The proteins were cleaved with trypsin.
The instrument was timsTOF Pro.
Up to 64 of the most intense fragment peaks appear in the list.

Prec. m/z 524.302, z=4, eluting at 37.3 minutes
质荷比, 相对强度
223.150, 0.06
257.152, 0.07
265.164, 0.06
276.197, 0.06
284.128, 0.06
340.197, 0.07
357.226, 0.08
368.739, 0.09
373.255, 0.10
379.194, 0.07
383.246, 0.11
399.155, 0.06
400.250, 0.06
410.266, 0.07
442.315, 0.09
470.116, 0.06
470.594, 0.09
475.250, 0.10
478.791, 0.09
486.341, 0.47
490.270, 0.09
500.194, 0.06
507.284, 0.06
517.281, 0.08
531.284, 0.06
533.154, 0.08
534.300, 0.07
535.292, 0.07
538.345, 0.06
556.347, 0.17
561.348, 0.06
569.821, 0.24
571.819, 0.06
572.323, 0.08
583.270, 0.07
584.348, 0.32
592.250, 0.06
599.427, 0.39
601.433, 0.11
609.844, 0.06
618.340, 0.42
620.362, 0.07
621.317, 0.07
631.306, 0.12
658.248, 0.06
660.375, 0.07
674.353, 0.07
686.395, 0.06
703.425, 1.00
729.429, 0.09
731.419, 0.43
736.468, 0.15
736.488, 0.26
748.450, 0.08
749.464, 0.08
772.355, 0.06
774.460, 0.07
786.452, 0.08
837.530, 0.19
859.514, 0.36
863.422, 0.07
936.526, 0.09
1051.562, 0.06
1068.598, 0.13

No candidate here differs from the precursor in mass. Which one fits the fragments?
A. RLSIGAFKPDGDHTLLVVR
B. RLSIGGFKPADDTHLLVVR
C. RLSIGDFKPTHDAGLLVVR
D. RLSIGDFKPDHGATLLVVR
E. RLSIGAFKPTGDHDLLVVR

Answer: B
Totals of matched b and y ions: 6 for A, 15 for B, 4 for C, 4 for D and 4 for E.

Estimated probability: 99%
Assignments:
a7: 703.43
y4: 486.34
b7: 731.42
y11++: 618.34
y5: 599.43
b8: 859.51
b6: 584.35
y6: 736.49
y10++: 569.82
y7: 837.53
y3: 373.26
b9++: 478.79
y6++: 368.74
b3: 357.23
b11++ iso1: 572.32
b3-NH3: 340.20
y9++: 534.30
y7-H2O++: 410.27
b11++: 571.82